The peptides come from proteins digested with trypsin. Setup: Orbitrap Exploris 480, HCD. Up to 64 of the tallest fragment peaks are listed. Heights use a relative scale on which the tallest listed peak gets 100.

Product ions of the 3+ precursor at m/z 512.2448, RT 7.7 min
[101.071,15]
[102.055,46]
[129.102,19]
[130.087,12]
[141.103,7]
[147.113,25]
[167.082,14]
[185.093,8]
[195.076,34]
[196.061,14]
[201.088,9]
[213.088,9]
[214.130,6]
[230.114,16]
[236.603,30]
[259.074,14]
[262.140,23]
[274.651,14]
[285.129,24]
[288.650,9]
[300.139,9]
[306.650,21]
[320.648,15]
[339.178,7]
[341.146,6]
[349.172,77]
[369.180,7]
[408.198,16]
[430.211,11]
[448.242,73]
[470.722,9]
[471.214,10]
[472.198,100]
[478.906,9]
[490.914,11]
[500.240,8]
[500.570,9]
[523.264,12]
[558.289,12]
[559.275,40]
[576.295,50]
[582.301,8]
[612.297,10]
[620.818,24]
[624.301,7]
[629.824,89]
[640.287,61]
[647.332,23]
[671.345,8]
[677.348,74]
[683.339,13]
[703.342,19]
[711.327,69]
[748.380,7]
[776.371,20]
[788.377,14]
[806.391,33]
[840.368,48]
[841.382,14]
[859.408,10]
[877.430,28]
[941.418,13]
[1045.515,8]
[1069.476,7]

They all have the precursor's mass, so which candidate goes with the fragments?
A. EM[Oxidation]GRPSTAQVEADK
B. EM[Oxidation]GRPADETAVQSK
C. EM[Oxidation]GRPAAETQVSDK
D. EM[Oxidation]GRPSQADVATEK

Answer C: EM[Oxidation]GRPAAETQVSDK.

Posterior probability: 99%
Matched peaks:
b4-H2O	472.198
y12++	629.824
y3	349.172
y6	677.348
y4	448.242
b7-H2O	711.327
b6-H2O	640.287
y5	576.295
b8-H2O	840.368
a1	102.055
y5-NH3	559.275
y7	806.391
b4-H2O++	236.603
y8	877.430
y1	147.113
b5-H2O++	285.129
y12-H2O++	620.818
y2	262.140
y13++	703.342
y1-H2O	129.102
internal TQ	230.114
b6-H2O++	320.648
imm. Q	101.071
y7-H2O	788.377
b2-H2O	259.074
b9-H2O	941.418
y5-H2O	558.289
y1-NH3	130.087
y10++	523.264
y8-H2O++	430.211
precursor-CH4SO+++	490.914
b9-H2O++	471.214
b2-CH4SO	213.088
internal AE	201.088
y5++	288.650
y13-CH4SO++	671.345
y10	1045.515
y6++	339.178
b10-H2O	1069.476
internal PAAE	369.180
internal GR	214.130